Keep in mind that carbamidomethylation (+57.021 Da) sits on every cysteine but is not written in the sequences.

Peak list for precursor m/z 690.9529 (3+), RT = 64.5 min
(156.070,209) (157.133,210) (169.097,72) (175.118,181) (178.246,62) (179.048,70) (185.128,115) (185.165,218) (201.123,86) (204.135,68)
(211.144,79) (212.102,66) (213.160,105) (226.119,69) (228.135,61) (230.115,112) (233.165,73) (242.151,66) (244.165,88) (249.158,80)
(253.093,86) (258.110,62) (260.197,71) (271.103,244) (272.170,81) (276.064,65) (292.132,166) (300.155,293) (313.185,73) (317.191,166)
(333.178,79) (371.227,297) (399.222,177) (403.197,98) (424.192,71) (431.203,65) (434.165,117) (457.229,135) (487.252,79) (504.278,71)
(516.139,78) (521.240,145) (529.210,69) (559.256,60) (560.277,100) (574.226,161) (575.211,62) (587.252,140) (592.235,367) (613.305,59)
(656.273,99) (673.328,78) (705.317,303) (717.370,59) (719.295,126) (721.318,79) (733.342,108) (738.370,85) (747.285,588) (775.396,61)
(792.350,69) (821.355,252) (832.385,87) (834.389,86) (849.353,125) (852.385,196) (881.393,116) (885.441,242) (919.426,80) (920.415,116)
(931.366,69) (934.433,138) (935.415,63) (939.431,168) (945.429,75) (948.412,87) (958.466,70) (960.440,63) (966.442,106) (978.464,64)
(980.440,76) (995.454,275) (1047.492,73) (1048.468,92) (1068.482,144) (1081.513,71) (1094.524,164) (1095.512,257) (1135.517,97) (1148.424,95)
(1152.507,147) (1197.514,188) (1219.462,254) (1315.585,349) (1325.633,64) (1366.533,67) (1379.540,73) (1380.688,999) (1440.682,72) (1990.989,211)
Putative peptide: ATNHYCPSCGAFLGTYDH (0.99)
Mods: only the fixed ones | Molecular formula: C89H123N25O29S2 | Explained intensity: 22% | Backbone bonds with an ion: 11 of 17 | Measured neutral mass: 2069.837 Da | Residues whose order the peaks leave open: A1-H4, P7-S8, G14-T15, D17-H18
Matched peaks:
* 747.29 = b6
* 592.24 = y5
* 705.32 = y6
* 1219.46 = b11
* 271.10 = y2
* 852.39 = y7
* 574.23 = y5-H2O
* 587.25 = b5
* 719.30 = a6
* 434.17 = y3
* 1148.42 = b10
* 253.09 = y2-H2O
* 980.44 = y9
* 424.19 = b4
* 931.37 = b8
* 1366.53 = b12
* 559.26 = a5
Another precursor seems to contribute: NVGYKEPSM(ox)EWNDITDR, charge 3, m/z 690.65; its peaks: y1 175.12, y4 504.28, y6 733.34, y7 919.43, y8 1048.47

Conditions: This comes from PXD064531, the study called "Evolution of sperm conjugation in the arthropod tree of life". Recorded for this sample: organism: Cuerna striata; material: spermatostyles (pooled from several males); extract: SDS-PAGE gel slice, in-gel tryptic digest; fraction: gel slice 4. Enzyme used for proteolysis: trypsin. Run on Orbitrap Fusion Lumos.